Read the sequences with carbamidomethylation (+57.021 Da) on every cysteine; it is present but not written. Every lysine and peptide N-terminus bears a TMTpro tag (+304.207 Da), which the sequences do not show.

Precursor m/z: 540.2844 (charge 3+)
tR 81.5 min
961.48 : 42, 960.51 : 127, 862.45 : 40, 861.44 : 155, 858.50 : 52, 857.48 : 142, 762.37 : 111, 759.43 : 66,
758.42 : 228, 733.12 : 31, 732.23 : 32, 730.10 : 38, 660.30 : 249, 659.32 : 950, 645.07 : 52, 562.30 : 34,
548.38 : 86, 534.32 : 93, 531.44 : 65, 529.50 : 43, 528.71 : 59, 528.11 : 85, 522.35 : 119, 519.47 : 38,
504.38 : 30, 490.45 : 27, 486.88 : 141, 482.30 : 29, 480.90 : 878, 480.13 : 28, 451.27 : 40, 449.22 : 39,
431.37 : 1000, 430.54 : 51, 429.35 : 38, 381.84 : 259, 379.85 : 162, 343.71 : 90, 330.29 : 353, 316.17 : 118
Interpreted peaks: b5^2 at 431.37, y5 at 659.32, b6^2 at 480.90, y5^2 at 330.29, b4^2 at 381.84, y5 iso1 at 660.30, y6 at 758.42, y6^2 at 379.85, b5 at 861.44, y7 at 857.48, b6 at 960.51, b3^2 at 316.17, b4 at 762.37, b2 at 534.32, y6 iso1 at 759.43, y7 iso1 at 858.50, b6 iso1 at 961.48, b5 iso1 at 862.45, y3 at 449.22, y7^2 at 429.35, y4 at 562.30
Ranked matches:
- DNPMVVPLCNR 99%
Formula: C62[13C]7H116N18[15N]2O20S2
Calculated monoisotopic mass: 1617.8292 Da
Precursor mass error: +1.4 ppm
Matched intensity: 83%
Bonds covered: 7 of 10
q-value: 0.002
Neutral mass: 1617.831 Da
Stretches of unproven order: D1-N2, C9-R11

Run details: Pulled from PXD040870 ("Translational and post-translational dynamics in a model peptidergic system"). Taxonomy: Rattus norvegicus. Sample conditions: strain: Sprague Dawley; material: supraoptic nucleus (neuronal cell bodies); group: treatments mixed within TMT plex: control and 48 h water deprivation; fraction: 13. The digestion used trypsin. The fragmentation method was CID, and the measurements were made on Orbitrap Fusion Lumos. Fragment m/z values are accurate only to about 0.5.